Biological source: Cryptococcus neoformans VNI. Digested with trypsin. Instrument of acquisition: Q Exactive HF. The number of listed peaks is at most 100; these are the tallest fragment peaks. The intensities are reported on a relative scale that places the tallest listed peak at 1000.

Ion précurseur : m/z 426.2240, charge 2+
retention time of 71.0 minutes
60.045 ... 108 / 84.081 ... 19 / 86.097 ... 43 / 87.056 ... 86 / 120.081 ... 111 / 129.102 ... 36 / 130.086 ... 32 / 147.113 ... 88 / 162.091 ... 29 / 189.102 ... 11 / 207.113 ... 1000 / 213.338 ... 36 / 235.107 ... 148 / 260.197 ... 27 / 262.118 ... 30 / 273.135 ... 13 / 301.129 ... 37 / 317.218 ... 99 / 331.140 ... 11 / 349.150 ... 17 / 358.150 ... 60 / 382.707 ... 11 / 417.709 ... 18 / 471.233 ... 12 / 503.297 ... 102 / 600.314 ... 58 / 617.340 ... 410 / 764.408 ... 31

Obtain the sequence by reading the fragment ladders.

Precursor (2+) at m/z 426.2240: neutral mass 850.433 Da.

The y series goes from the C-terminus, and its starting value is water plus a proton (19.018):
y1 147.113: +128.095 = K
y2 260.197: +113.084 = L/I
y3 317.218: +57.021 = G
y4 503.297: +186.079 = W
y5 617.340: +114.043 = N
y6 764.408: +147.068 = F
How far from the last y ion to MH+? 87.03 = S

Series: b; read from: N-terminus; start: a proton (1.007):
b2 235.107: +234.100 = a gap that may be A + Y, or F + S, or H + P (this step gives no order)
b3 349.150: +114.043 = N

The peptide comes out as SFNWGLK, calculated mass 850.434 Da. These steps cannot tell L from I.

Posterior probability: 99%
Explained peaks: y1 = 147.113; y2 = 260.197; y3 = 317.218; y4 = 503.297; y5 = 617.340; y6 = 764.408; y6^2 = 382.707; b2 = 235.107; b3 = 349.150; y1-H2O = 129.102; y1-NH3 = 130.086; y5-NH3 = 600.314; b3-H2O = 331.140; a1 = 60.045; a2 = 207.113; precursor-NH3^2 = 417.709; int. FN = 262.118; int. NW-CO = 273.135; int. NW = 301.129; int. NWG = 358.150; int. NWGL = 471.233; imm(K-NH3) = 84.081; imm(L/I) = 86.097; imm(N) = 87.056; imm(F) = 120.081